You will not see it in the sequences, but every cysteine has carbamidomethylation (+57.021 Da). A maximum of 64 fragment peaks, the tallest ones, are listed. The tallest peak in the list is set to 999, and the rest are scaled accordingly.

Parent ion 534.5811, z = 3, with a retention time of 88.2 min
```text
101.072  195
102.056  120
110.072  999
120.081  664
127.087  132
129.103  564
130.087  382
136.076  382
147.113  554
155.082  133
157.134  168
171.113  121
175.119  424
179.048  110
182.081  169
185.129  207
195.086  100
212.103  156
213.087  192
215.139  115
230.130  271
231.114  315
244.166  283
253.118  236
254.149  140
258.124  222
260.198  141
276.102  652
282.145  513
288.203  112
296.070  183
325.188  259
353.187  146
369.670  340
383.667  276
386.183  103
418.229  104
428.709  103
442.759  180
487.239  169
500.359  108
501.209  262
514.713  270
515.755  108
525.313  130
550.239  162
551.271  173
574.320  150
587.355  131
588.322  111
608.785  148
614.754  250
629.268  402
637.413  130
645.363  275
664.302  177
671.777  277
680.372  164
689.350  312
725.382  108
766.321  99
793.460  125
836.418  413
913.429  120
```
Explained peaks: 147.113 -> y1, 260.198 -> y2, 574.320 -> y5, 689.350 -> y6, 836.418 -> y7, 487.239 -> y8 2+, 515.755 -> y9 2+, 551.271 -> y10 2+, 501.209 -> b4, 629.268 -> b6, 766.321 -> b7, 383.667 -> b7 2+, 514.713 -> b9 2+, 550.239 -> b10 2+, 614.754 -> b11 2+, 671.777 -> b12 2+, 129.103 -> y1-H2O, 130.087 -> y1-NH3, 258.124 -> b2-H2O, 386.183 -> b3-H2O, 101.072 -> a1, 195.086 -> internal GH, 102.056 -> immonium E, 110.072 -> immonium H, 120.081 -> immonium F
Matches:
#1 QFQD[-18.0106]AGHFDAENIK (tentative)
Neutral mass: 1600.721 Da

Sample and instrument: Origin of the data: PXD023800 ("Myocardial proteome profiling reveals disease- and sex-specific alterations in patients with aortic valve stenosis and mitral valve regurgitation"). Species sampled: Homo sapiens. Sample details: run type: pooled QC; method: Q Exactive HF-X, label-free data-dependent acquisition, unfractionated. Cleaved with trypsin. Fragment ions were generated by HCD.